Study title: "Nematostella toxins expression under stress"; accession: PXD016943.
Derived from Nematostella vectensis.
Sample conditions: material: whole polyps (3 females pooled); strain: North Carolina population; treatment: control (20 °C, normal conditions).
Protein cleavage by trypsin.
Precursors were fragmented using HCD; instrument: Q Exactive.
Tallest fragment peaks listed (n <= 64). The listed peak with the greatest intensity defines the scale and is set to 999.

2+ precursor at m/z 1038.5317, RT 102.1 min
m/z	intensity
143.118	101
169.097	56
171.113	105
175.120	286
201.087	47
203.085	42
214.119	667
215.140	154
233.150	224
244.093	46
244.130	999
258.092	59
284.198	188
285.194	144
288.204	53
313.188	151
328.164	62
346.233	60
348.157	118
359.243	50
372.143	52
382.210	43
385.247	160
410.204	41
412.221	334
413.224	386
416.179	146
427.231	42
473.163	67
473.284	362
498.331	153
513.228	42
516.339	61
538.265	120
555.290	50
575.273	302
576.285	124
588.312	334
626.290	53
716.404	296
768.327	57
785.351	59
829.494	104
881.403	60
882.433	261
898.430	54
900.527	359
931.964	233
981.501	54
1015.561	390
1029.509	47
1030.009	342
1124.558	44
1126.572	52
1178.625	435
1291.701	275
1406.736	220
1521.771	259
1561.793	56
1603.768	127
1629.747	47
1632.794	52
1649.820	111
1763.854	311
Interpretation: GGVVNQDDLYDALKDNAIR
Confidence: confident, 99%
Other possibilities: none close
Modifications: none | Formula: C88H142N26O32 | Error: +9.9 ppm | Explained intensity: 70% | From protein: Glyoxylate reductase/hydroxypyruvate reductase (NEMVEDRAFT_v1g159915, A7RL06) | Neutral mass: 2075.049 Da
Identified fragments:
143.118	101	?
169.097	56	?
171.113	105	?
175.120	286	y1
201.087	47	?
203.085	42	?
214.119	667	b3
215.140	154	?
233.150	224	?
244.093	46	int QD
244.130	999	int KD
258.092	59	?
284.198	188	?
285.194	144	a4
288.204	53	y2
313.188	151	b4
328.164	62	?
346.233	60	?
348.157	118	?
359.243	50	y3
372.143	52	?
382.210	43	?
385.247	160	?
410.204	41	b5-NH3
412.221	334	?
413.224	386	?
416.179	146	?
427.231	42	b5
473.163	67	int NQDD
473.284	362	y4
498.331	153	?
513.228	42	?
516.339	61	?
538.265	120	b6-NH3
555.290	50	b6
575.273	302	?
576.285	124	?
588.312	334	y5
626.290	53	?
716.404	296	y6
768.327	57	b8-NH3
785.351	59	b8
829.494	104	y7
881.403	60	b9-NH3
882.433	261	y15(2+)
898.430	54	b9
900.527	359	y8
931.964	233	y16(2+)
981.501	54	y17(2+)
1015.561	390	y9
1029.509	47	precursor-H2O(2+)
1030.009	342	precursor-NH3(2+)
1124.558	44	?
1126.572	52	?
1178.625	435	y10
1291.701	275	y11
1406.736	220	y12
1521.771	259	y13
1561.793	56	?
1603.768	127	b15
1629.747	47	?
1632.794	52	y14-NH3
1649.820	111	y14
1763.854	311	y15